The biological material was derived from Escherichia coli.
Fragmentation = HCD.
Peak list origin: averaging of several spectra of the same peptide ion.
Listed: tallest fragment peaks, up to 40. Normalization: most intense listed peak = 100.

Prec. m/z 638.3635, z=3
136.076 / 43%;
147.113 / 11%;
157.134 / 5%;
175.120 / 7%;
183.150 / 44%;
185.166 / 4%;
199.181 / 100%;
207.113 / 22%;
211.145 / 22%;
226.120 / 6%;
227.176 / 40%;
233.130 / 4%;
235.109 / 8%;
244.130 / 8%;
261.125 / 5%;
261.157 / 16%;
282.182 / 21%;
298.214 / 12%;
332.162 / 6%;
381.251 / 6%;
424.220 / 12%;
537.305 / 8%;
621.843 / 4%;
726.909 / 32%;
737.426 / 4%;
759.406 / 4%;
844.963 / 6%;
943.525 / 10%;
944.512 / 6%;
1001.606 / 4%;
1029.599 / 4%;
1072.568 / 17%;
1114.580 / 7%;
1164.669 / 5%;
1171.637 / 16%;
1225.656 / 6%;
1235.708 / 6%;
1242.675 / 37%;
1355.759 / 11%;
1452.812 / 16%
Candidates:
1. LIAYPIAVEALSLIYNK plus a sodium ion in place of a proton (+21.982 Da), site not determined	99%
Annotation:
136.076 / 43% immonium Y;
147.113 / 11% y1;
157.134 / 5% none;
175.120 / 7% none;
183.150 / 44% PI-28 internal;
185.166 / 4% none;
199.181 / 100% a2;
207.113 / 22% AY-28 internal;
211.145 / 22% PI internal;
226.120 / 6% none;
227.176 / 40% b2;
233.130 / 4% YP-28 internal;
235.109 / 8% AY internal;
244.130 / 8% y2-17;
261.125 / 5% YP internal;
261.157 / 16% y2;
282.182 / 21% PIA internal;
298.214 / 12% b3;
332.162 / 6% AYP internal;
381.251 / 6% PIAV internal;
424.220 / 12% y3;
537.305 / 8% y4;
621.843 / 4% y11(2+);
726.909 / 32% y13(2+);
737.426 / 4% y6;
759.406 / 4% none;
844.963 / 6% none;
943.525 / 10% none;
944.512 / 6% none;
1001.606 / 4% none;
1029.599 / 4% none;
1072.568 / 17% y9;
1114.580 / 7% none;
1164.669 / 5% none;
1171.637 / 16% y10;
1225.656 / 6% y11-17;
1235.708 / 6% none;
1242.675 / 37% y11;
1355.759 / 11% y12;
1452.812 / 16% y13